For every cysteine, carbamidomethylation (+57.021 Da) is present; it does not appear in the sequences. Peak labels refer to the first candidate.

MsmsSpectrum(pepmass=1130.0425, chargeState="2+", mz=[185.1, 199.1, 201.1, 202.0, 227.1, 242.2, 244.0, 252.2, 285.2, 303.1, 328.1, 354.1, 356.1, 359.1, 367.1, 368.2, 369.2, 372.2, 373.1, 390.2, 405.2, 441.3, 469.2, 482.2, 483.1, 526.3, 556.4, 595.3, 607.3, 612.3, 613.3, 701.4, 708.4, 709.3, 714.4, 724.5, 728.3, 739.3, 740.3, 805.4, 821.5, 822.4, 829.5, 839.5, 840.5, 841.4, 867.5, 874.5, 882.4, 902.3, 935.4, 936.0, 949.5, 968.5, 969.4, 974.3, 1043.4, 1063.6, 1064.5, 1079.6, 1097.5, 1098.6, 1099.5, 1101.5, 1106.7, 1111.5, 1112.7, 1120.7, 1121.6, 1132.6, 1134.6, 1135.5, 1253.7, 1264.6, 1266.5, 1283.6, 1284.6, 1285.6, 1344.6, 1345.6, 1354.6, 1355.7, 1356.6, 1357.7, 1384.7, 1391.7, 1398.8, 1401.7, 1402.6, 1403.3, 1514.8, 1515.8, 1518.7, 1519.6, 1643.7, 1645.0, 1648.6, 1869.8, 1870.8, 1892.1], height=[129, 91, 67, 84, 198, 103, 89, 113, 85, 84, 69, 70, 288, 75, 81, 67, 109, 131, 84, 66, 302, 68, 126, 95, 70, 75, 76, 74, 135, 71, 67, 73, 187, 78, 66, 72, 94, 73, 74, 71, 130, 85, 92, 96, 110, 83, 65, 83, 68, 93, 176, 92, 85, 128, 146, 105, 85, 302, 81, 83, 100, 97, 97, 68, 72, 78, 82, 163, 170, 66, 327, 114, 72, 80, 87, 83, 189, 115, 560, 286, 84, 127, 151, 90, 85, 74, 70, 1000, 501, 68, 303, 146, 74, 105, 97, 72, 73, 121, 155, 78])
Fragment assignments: 242.2 = y2, 405.2 = y3, 607.3 = y5, 708.4 = y6, 821.5 = y7, 949.5 = y8, 1063.6 = y9, 1134.6 = y10, 1344.6 = y12, 1401.7 = y13, 701.4 = y13++, 1514.8 = y14, 1643.7 = y15, 202.0 = b2, 303.1 = b3, 390.2 = b4, 1384.7 = y13-NH3, 285.2 = b3-H2O, 372.2 = b4-H2O, 469.2 = b5-H2O, 728.3 = b7-NH3, 840.5 = b8-H2O, 1097.5 = a11, 185.1 = y1 or b2-NH3, 709.3 = y6 M+1, 822.4 = y7 M+1, 1064.5 = y9 M+1, 1135.5 = y10 M+1, 1345.6 = y12 M+1, 1402.6 = y13 M+1, 1515.8 = y14 M+1
Rank 1: SNTSPEELGPLANQLTSDYGR[+10.0083] - near certain
Molecular formula: C88[13C]6H149N23[15N]4O37
Theoretical neutral mass: 2258.0690 Da
Precursor error: +0.6 ppm
Matched intensity: 48%
Backbone bonds with an ion: 15 of 20
Protein: Talin-1 (TLN1, Q9Y490)
Organism: Homo sapiens
Measured neutral mass: 2258.070 Da
Stretches of unproven order: S1-N2, P5-E6, P10-L11, S17-D18, G20-R21

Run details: Sample source (organism): Homo sapiens. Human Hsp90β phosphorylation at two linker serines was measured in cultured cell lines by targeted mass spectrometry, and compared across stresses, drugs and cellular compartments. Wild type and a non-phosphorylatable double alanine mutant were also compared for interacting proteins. The instrument used was Orbitrap Fusion. Fragment tolerance: 0.5 m/z.